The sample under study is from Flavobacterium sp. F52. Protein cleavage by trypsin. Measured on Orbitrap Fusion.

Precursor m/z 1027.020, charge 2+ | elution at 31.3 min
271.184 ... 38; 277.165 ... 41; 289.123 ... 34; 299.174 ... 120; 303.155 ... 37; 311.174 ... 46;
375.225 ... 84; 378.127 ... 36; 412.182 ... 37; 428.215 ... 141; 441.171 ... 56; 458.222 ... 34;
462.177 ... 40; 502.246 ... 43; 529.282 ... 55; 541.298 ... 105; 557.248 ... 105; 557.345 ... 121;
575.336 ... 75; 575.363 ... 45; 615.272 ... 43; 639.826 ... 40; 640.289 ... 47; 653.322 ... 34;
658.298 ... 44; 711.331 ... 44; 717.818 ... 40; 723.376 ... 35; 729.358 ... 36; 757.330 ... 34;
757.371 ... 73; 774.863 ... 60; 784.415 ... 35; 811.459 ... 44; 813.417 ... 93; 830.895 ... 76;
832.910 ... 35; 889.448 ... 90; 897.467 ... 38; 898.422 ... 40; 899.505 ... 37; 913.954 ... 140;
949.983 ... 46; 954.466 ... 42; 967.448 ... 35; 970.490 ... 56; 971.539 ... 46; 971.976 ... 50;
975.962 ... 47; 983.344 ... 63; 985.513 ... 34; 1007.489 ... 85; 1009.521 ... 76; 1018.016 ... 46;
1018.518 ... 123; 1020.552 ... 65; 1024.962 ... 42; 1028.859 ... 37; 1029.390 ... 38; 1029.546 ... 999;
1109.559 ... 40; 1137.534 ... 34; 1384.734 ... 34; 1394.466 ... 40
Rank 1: INAEIETFKTESDSLVEK (90%)
Modified residues: none; Calculated mass: 2052.0263 Da; Cleavages seen: 8 of 17; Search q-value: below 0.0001; Residues whose order the peaks leave open: N2-A3, E6-K9, T10-D13, S14-L15, E17-K18
Marked peaks: 375.23 -> y3 +VEK, 575.34 -> y5 +SL, 1007.49 -> y9, 813.42 -> y14++, 970.49 -> y17++ +NAE, 299.17 -> b3 +INA, 428.22 -> b4 +E, 541.30 -> b5 +I, 889.45 -> b16++, 653.32 -> b6-NH3, 774.86 -> b14-NH3++, 1018.02 -> prec-H2O++, 1018.52 -> prec-NH3++